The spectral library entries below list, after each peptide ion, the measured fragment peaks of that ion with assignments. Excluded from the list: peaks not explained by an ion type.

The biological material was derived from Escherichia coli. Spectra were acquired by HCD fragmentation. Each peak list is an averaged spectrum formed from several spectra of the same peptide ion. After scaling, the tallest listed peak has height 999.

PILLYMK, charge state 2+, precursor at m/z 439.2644
70.0658 999 P immonium
84.0813 143 K-NH3 immonium
86.0970 959 L/I immonium
104.0532 108 M immonium
129.1022 210 y1-H2O
130.0862 111 y1-NH3
136.0756 137 Y immonium
147.1126 234 y1
183.1490 655 a2
211.1438 209 b2
249.1593 31 internal-LY-CO
260.1423 23 y2-H2O
277.1542 60 internal-LY
278.1531 184 y2
324.2277 94 b3
340.2597 39 internal-ILL
390.2380 107 internal-LLY
437.3117 49 b4
441.2165 144 y3
554.3007 84 y4
667.3838 231 y5
763.4411 23 y6-NH3
780.4684 86 y6
Conf.: confident

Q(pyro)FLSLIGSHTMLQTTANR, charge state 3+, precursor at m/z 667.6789
175.1198 236 y1
212.1033 368 internal-QT-H2O
230.1152 159 internal-QT
231.1147 134 a2
282.1194 117 internal-GSH
344.1927 187 a3
360.1994 201 y3
372.1922 302 b3
383.1680 127 internal-GSHT
441.2103 999 b4-H2O
459.2239 337 b4
461.2456 225 y4
554.3001 271 b5-H2O
562.2958 465 y5
577.7913 177 y10-H2O^2
586.7933 211 y10^2
649.8182 199 y12-H2O^2
650.3110 270 y12-NH3^2
658.8248 379 y12^2
673.3291 105 y6-NH3
690.3539 431 y6
706.3598 223 y13-H2O^2
715.3652 397 y13^2
771.9046 132 y14^2
772.4061 154 y14^2 M+1
803.4406 378 y7
806.4154 91 y15-H2O^2
815.4244 189 y15^2
934.4817 316 y8
1035.5245 489 y9
1316.6321 117 y12
Conf.: confident

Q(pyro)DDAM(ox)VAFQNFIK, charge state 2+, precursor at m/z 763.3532
120.0810 714 F immonium
129.1023 229 y1-H2O
130.0863 185 y1-NH3
147.1129 296 y1
171.1128 123 internal-VA
219.1156 118 internal-AF
260.1977 126 y2
342.0936 225 b3
385.1348 186 a4
407.2656 126 y3
413.1307 999 b4
521.3086 142 y4
560.1657 851 b5
659.2315 166 b6
731.3506 112 p-CH4SO^2
796.4333 454 y6
867.4730 871 y7
966.5370 396 y8
Conf.: confident